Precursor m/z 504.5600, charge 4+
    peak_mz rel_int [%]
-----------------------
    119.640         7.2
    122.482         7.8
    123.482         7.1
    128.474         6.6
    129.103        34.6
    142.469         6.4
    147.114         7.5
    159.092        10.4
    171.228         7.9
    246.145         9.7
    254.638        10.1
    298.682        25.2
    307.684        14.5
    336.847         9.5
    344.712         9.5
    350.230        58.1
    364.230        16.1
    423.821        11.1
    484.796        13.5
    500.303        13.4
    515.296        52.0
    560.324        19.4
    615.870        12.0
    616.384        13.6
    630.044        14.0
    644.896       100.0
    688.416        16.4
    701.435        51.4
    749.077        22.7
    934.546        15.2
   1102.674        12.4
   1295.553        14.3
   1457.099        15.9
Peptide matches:
- RETKVLGALLFVKGAVWK	99%
Modified residues: none
Cleavages seen: 9 of 17
Protein match: Trafficking protein particle complex subunit 5 (TRAPPC5, Q8IUR0)
Residues: 78-95
Taxon: Homo sapiens
Neutral mass: 2014.211 Da
Residues whose order the peaks leave open: R1-K4, A8-L9, F11-V12, G14-W17
What each peak is: 147.114 (y1), 560.324 (y5), 688.416 (y6), 344.712 (y6^2), 934.546 (y8), 616.384 (y11^2), 644.896 (y12^2), 701.435 (y13^2), 515.296 (b4), 307.684 (b5^2), 364.230 (b6^2), 484.796 (b9^2), 129.103 (y1-18), 298.682 (b5-18^2), 500.303 (parent-17^4), 159.092 (imm. W)

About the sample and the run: Sample species: Homo sapiens. Protein cleavage by trypsin. Fragmentation method: HCD.